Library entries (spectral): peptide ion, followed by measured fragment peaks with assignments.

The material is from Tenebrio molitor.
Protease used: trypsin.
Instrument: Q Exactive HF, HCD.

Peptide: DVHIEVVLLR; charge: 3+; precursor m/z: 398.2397
110.072	183	imm H
112.087	69	imm R-NH3
115.087	58	?
116.071	73	?
120.081	736	?
129.103	222	?
130.087	108	?
132.081	95	?
136.076	251	?
143.118	122	?
144.077	148	?
147.113	115	?
156.113	60	?
158.093	144	y1-NH3
159.092	72	?
160.112	105	?
175.119	992	y1
185.165	723	?
197.104	65	?
199.180	202	?
201.123	71	?
213.160	210	?
227.176	75	?
233.165	105	?
242.153	53	?
244.166	82	?
246.124	65	?
251.151	115	?
271.177	157	y2-NH3
272.173	145	?
284.197	64	?
285.134	68	?
288.203	497	y2
302.569	117	?
305.162	94	?
315.178	82	?
322.187	88	?
323.176	395	?
334.150	53	b3-H2O
351.172	69	?
352.161	442	b3
362.181	63	internal HIE-H2O
367.204	101	?
380.196	80	internal HIE
382.955	69	?
383.179	90	?
400.964	59	?
401.287	932	y3
428.263	70	?
435.273	142	?
446.272	343	?
465.247	214	b4
474.283	147	?
475.285	184	?
479.260	54	internal VHIE
500.357	308	y4
566.295	65	a5
582.340	999	?
594.288	604	b5
665.362	65	a6
681.414	174	?
682.406	84	?
693.358	254	b6
701.204	52	?
Conf.: 99%

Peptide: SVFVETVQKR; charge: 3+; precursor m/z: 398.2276
110.072	478	?
114.092	91	?
120.081	999	imm F
129.103	540	?
130.087	165	?
136.076	834	?
142.123	59	?
147.113	281	?
159.113	885	a2
173.129	65	?
175.119	371	y1
183.113	62	?
187.108	162	b2
187.144	109	?
199.181	132	?
200.140	197	?
200.704	206	?
200.728	125	?
201.124	69	?
207.113	147	?
209.104	123	?
215.139	70	?
219.149	529	?
221.128	580	?
223.156	85	?
227.177	62	?
228.134	90	?
247.144	148	?
248.162	110	?
249.124	85	?
249.161	66	?
251.150	71	?
288.203	178	?
303.214	63	y2
310.152	86	?
322.187	68	?
333.191	146	?
371.715	86	y6-H2O^2
418.264	157	?
427.235	214	?
452.263	68	?
452.765	201	?
467.244	68	?
482.262	64	?
483.779	215	?
487.257	72	?
499.297	94	?
504.290	62	?
522.306	65	?
529.300	120	?
538.808	72	?
547.309	333	?
554.304	143	?
555.309	145	?
569.305	186	?
631.384	297	y5
653.371	186	?
654.378	219	?
680.364	65	?
694.383	140	?
742.417	79	y6-H2O
760.432	527	y6
766.457	148	?
767.461	259	?
Conf.: 98%

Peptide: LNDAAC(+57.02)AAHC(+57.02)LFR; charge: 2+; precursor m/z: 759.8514
110.072	209	imm H
120.081	224	imm F
129.066	155	?
129.102	357	?
136.076	122	?
143.118	132	?
147.113	149	?
155.081	103	?
175.119	372	y1
183.113	246	?
186.089	112	?
200.139	117	a2
200.783	122	?
211.108	105	b2-NH3
212.103	105	?
228.134	377	b2
229.131	136	?
230.077	238	internal ND
234.145	152	?
254.150	164	?
257.125	430	?
257.161	106	?
301.114	326	internal NDA
303.112	108	internal AAC(+57.02)
311.170	106	?
322.188	127	y2
326.135	129	b3-NH3
328.198	443	?
335.193	233	?
343.161	764	b3
369.178	235	?
372.150	226	internal NDAA
397.169	102	b4-NH3
406.230	155	?
414.197	244	b4
435.273	133	y3
477.267	160	?
485.234	114	b5
517.737	176	y8^2
553.256	184	y9^2
568.236	109	?
588.773	220	y10^2
591.311	302	?
595.302	407	y4
646.285	235	y11^2
703.309	183	y12^2
704.402	197	?
732.361	660	y5
751.338	98	precursor-NH3^2
786.407	140	?
803.398	672	y6
819.421	642	?
874.436	697	y7
899.495	134	?
932.508	172	?
943.470	141	?
1034.466	999	y8
1046.550	162	?
1080.525	134	?
1105.503	774	y9
1161.574	430	?
1176.543	244	y10
1278.729	95	?
1291.568	325	y11
Conf.: 99%

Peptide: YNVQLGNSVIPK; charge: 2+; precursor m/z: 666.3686
110.072	260	?
120.081	170	?
127.050	102	?
129.102	434	y1-H2O
130.086	117	y1-NH3
132.077	119	?
136.076	999	imm Y
143.118	280	?
145.061	124	?
147.113	250	y1
148.076	90	?
159.092	77	?
175.119	263	?
185.165	131	?
187.144	95	?
193.097	379	?
197.129	114	?
198.088	104	?
200.104	81	?
200.138	94	?
201.123	118	?
202.083	92	?
213.123	114	?
213.159	117	?
214.154	105	?
226.154	87	y2-H2O
228.134	166	?
233.092	141	?
240.134	83	?
242.150	118	?
243.109	112	?
244.165	454	y2
249.123	93	?
250.119	99	a2
251.149	118	?
254.150	78	?
258.145	788	?
261.087	105	b2-NH3
277.119	75	?
278.113	731	b2
282.145	82	?
286.139	123	?
292.129	99	?
332.159	71	?
357.251	105	y3
377.179	107	b3
521.246	89	?
618.321	75	b5
714.417	182	y7
731.411	78	?
744.439	199	?
775.419	77	?
806.399	95	?
815.409	104	?
827.502	147	y8
856.436	75	?
873.482	175	?
938.531	85	y9-NH3
955.564	95	y9
990.504	96	?
1008.456	116	?
1010.538	219	?
1073.499	85	?
1138.591	107	?
Conf.: 99%